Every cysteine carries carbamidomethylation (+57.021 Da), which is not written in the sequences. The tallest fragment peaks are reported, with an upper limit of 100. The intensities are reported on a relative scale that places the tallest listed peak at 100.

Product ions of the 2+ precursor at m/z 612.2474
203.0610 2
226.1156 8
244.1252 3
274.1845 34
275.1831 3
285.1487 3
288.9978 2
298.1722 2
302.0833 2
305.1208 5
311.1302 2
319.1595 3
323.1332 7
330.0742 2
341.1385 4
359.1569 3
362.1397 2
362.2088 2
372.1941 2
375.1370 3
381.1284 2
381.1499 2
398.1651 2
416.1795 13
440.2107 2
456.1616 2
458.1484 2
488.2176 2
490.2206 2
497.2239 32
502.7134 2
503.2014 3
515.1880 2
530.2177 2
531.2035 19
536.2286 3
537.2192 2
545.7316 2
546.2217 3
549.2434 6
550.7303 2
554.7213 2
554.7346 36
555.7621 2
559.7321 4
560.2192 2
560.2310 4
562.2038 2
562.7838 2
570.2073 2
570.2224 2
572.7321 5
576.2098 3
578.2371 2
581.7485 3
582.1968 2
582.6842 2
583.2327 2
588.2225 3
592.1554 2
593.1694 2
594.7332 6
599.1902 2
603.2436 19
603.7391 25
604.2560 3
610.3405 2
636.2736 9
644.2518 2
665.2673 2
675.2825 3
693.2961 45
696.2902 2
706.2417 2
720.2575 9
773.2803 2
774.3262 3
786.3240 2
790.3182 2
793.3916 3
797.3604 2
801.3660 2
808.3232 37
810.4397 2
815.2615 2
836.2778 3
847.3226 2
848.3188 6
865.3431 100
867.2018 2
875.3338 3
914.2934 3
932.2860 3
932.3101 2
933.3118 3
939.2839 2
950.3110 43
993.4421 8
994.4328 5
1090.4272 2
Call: DDKGDGSCDVR (prob. 99%)
Formula: C45H74N16O22S
Theoretical neutral mass: 1222.4884 Da
Share of listed intensity explained: 71%
Bond coverage: 8 of 10
Termini: one end was not made by the enzyme
Order not fixed by the main ion series: C8-D9, V10-R11
Peaks accounted for: 865.3431 -> y8, 693.2961 -> y6, 950.3110 -> b9, 808.3232 -> y7, 554.7346 -> y10^2, 274.1845 -> y2, 497.2239 -> y9^2, 603.7391 -> parent-NH3^2, 531.2035 -> b5, 603.2436 -> parent-H2O^2, 416.1795 -> b4, 636.2736 -> y5, 993.4421 -> y9, 549.2434 -> y4, 848.3188 -> y8-NH3, 560.2310 -> a6, 359.1569 -> b3, 588.2225 -> b6, 546.2217 -> y10-NH3^2, 675.2825 -> y6-H2O, 847.3226 -> y8-H2O, 790.3182 -> y7-H2O, 932.3101 -> b9-H2O, 488.2176 -> y9-H2O^2, 545.7316 -> y10-H2O^2, 398.1651 -> b4-H2O

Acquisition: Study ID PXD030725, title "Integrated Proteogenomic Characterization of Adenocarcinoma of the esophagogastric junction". The sample was sourced from Homo sapiens. The sample: material: esophagogastric junction tissue. Digestion protease: trypsin. Which instrument? autoflex.